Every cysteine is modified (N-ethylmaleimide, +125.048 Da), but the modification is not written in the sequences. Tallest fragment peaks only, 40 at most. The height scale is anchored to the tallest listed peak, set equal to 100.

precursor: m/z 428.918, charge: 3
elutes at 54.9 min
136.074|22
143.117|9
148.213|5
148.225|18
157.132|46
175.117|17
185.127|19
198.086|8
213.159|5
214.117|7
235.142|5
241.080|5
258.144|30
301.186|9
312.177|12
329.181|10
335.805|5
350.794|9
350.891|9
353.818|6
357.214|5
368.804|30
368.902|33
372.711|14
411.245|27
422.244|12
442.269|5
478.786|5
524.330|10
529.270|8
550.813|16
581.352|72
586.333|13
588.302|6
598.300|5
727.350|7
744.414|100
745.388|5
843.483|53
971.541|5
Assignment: LASGIVYGIVHR
Estimated confidence: almost certain, 99%
Molecular formula: C59H97N17O15; Calculated monoisotopic mass: 1283.7350 Da; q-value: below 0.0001; Observed mass: 1283.732 Da; Specificity: one end was not made by the enzyme; Residues whose order the peaks leave open: S3-G4
Identified fragments:
* 744.414 = y6
* 581.352 = y5
* 843.483 = y7
* 157.132 = a2
* 258.144 = int. SGI
* 411.245 = y3
* 136.074 = Imm-Y
* 185.127 = b2
* 175.117 = y1
* 550.813 = y10(2+)
* 372.711 = y6(2+)
* 586.333 = y11(2+)
* 422.244 = y7(2+)
* 312.177 = y2
* 329.181 = b4
* 524.330 = y4
* 301.186 = a4
* 357.214 = int. SGIV
* 478.786 = y8(2+)
* 213.159 = int. IV
* 442.269 = b5

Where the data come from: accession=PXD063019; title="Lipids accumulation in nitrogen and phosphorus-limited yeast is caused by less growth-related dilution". Species listed for the study: Yarrowia lipolytica and Rhodotorula toruloides. Sample conditions: strain: IFO0880; material: cells; method: label-free data-dependent acquisition, Orbitrap Fusion Lumos. Protease: trypsin. Fragmentation | HCD.